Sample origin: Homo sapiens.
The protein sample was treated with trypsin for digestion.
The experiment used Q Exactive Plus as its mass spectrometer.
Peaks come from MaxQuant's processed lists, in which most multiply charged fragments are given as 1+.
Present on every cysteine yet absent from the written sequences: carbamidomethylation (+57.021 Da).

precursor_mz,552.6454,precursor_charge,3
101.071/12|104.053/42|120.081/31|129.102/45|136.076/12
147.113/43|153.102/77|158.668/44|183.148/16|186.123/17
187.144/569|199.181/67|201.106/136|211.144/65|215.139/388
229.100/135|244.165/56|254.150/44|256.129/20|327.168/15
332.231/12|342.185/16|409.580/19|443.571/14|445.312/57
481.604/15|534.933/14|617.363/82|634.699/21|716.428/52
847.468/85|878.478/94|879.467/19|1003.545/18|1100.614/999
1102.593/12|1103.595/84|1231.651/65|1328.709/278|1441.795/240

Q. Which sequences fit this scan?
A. TLLPMPGVMVGDIGKK
How sure: near certain
Runners-up: nothing close

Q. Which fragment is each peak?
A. imm M (104.053); y1-H2O (129.102); y1 (147.113); internal-LP-CO (183.148); internal-GK (186.123); a2 (187.144); internal-PM-CO (201.106); internal-LP (211.144); b2 (215.139); internal-PM (229.100); internal-PGV (254.150); y3 (332.231); internal-LPM (342.185); y13^3 (443.571); y4 (445.312); y6 (617.363); y7 (716.428); y8 (847.468); y10 (1003.545); y11 (1100.614); y12 (1231.651); y13 (1328.709); y14 (1441.795)